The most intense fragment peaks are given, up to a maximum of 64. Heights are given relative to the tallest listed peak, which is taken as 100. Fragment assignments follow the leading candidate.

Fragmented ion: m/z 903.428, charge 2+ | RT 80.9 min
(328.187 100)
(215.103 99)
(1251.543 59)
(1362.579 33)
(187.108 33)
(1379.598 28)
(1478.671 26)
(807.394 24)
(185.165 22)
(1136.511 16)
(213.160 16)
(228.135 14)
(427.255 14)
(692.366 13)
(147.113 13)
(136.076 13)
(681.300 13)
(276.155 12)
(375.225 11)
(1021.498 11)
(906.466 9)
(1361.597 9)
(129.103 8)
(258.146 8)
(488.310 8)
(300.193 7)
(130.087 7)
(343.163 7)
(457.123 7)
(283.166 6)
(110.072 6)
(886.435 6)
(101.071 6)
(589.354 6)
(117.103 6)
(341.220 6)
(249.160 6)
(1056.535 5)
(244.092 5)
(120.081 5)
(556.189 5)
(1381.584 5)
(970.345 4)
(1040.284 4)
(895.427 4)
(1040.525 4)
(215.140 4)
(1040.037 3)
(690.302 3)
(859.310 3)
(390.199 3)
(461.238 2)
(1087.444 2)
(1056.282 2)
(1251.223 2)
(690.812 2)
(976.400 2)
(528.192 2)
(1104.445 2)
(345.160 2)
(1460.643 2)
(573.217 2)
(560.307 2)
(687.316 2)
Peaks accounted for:
immonium Q 101.071
y1-H2O 129.103
y1-NH3 130.087
y1 147.113
internal-VI-CO 185.165
a2 187.108
internal-VI 213.160
b2 215.103
internal-TL 215.140
internal-VQ 228.135
internal-QD 244.092
y2-H2O 258.146
y2 276.155
a3 300.193
b3 328.187
internal-IVQ 341.220
internal-VQD 343.163
y3 375.225
b4 427.255
y4 488.310
y5 589.354
y12-H2O++ 681.300
y12++ 690.302
y6 692.366
y7 807.394
y8 906.466
y9 1021.498
y10 1136.511
y11 1251.543
y12-H2O 1361.597
y12-NH3 1362.579
y12 1379.598
y13 1478.671
Candidates, best first:
1) DVIVQDDDVDCTLVEK (confident)
Mods: none; Formula: C75H124N18O31S; Calculated monoisotopic mass: 1804.8401 Da; Share of listed intensity explained: 84%; Bonds covered: 14 of 15; From protein: Protein kinase C gamma type (Prkcg, P63318); Location: 385-400

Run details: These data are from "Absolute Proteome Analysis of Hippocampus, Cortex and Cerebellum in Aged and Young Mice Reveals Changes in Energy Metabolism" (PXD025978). The specimen is from Mus musculus. Experimental condition: strain: C57BL/10J; extract: SDS lysate, MED FASP LysC and trypsin digest. The proteins were cleaved with trypsin. Instrument: Q Exactive HF; fragmentation: HCD.